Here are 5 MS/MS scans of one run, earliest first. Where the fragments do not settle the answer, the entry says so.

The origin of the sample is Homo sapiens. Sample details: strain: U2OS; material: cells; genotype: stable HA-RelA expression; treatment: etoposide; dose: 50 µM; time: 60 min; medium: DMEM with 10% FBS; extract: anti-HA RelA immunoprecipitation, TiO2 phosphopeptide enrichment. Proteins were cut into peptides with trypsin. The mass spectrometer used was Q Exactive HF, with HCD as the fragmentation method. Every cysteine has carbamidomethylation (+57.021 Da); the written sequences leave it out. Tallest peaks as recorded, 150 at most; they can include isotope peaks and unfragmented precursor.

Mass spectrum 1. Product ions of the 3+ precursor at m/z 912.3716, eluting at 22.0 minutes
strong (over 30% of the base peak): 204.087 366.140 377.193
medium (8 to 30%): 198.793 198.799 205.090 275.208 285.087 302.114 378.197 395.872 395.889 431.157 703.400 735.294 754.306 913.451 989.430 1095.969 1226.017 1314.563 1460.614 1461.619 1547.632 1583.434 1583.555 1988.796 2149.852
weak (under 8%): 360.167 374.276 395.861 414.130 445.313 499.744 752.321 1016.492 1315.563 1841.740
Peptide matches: {"WDEQTSNTKGDDDEES(ph)DEEAVKK": "highly likely, 95%"}
Mods: phosphorylation on S16; Theoretical neutral mass: 2734.0767 Da; Matched intensity: 17%; Observed mass: 2734.093 Da; Stretches of unproven order: W1-D2, Q4-S6, N7-D17
Labelled peaks: 275.208: y2 +KK; 374.276: y3 +V; 445.313: y4 +A; 703.400: y6 +EE; 1988.796: y17; 302.114: b2 +WD; 431.157: b3 +E; 1016.492: y9-H3PO4; 1547.632: y14-H3PO4; 989.430: y18-H3PO4++; 1226.017: y22-H3PO4++

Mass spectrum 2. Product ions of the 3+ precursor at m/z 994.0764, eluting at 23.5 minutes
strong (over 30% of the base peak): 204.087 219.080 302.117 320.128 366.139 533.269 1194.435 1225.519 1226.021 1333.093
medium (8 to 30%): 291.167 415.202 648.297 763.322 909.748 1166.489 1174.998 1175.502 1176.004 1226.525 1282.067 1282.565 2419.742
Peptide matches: {"M(ox)ATLTSGGEKPNKDLESCS(ph)DDDNQGSK": "about even, 60%", "M(ox)ATLTSGGEKPNKDLES(ph)CSDDDNQGSK": "less likely, 30%"}
Positional isomers that this scan does not fully resolve.
Observed mass: 2979.207 Da
Labelled peaks for the leading candidate: 291.167: y3 +GSK; 533.269: y5 +NQ; 648.297: y6 +D; 763.322: y7 +D; 219.080: b2 +M(ox)A; 320.128: b3 +T; 1194.435: y11-H3PO4; 1174.998: y22-H3PO4++; 1225.519: y23-H3PO4++; 1282.067: y24-H3PO4++; 302.117: b3-H2O; 415.202: b4-H2O; 1175.502: y22-H3PO4++ isotope; 1176.004: y22-H3PO4++ 2nd isotope; 1226.021: y23-H3PO4++ isotope; 1226.525: y23-H3PO4++ 2nd isotope; 1282.565: y24-H3PO4++ isotope

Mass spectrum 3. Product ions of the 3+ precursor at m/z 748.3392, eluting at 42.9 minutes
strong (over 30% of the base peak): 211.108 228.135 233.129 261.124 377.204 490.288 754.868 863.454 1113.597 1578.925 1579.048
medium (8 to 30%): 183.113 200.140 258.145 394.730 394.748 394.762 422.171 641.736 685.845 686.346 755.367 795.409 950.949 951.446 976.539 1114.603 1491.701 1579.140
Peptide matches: {"INPYMSS(ph)PCHIEMILTEK": "about even, 60%", "INPYMS(ph)SPCHIEMILTEK": "less likely, 20%", "INPY(ph)MSSPCHIEMILTEK": "less likely, 5%"}
Positional isomers that this scan does not fully resolve.
Observed mass: 2241.996 Da
Labelled peaks for the leading candidate: 377.204: y3 +TEK; 490.288: y4 +L; 863.454: y7 +EMI; 976.539: y8 +I; 1113.597: y9 +H; 685.845: y11++ +PC; 228.135: b2 +IN; 258.145: y2-H2O; 211.108: b2-NH3; 200.140: a2; 686.346: y11++ isotope; 1114.603: y9 isotope

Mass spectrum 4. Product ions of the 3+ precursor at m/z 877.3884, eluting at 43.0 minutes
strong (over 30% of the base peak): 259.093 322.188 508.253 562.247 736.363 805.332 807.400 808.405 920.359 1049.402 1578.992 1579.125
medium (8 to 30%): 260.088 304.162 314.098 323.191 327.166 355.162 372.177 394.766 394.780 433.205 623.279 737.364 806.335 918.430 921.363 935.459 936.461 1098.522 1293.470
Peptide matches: {"KPALGFY(ph)DTSEENYQALDADFR": "about even, 50%", "KPALGFYDTS(ph)EENYQALDADFR": "less likely, 25%", "KPALGFYDT(ph)SEENYQALDADFR": "less likely, 15%"}
Positional isomers that this scan does not fully resolve.
Observed mass: 2629.143 Da
Labelled peaks for the leading candidate: 322.188: y2 +FR; 508.253: y4 +AD; 623.279: y5 +D; 736.363: y6 +L; 807.400: y7 +A; 935.459: y8 +Q; 1098.522: y9 +Y; 918.430: y8-NH3; 323.191: y2 isotope; 737.364: y6 isotope; 936.461: y8 isotope

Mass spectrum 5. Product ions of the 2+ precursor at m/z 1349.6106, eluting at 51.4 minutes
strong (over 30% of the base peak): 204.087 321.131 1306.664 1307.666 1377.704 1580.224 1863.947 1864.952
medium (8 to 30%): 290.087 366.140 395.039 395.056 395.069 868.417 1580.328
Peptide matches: {"TSTFCGT(ph)PEFLAPEVLTQEAYTR": "less likely, 25%", "TS(ph)TFCGTPEFLAPEVLTQEAYTR": "less likely, 15%", "TST(ph)FCGTPEFLAPEVLTQEAYTR": "less likely, 10%", "T(ph)STFCGTPEFLAPEVLTQEAYTR": "less likely, 5%"}
Positional isomers that this scan does not fully resolve.
Observed mass: 2697.207 Da
Labelled peaks for the leading candidate: 868.417: y7; 1306.664: y11; 1377.704: y12 +A; 1863.947: y16; 1307.666: y11 isotope; 1864.952: y16 isotope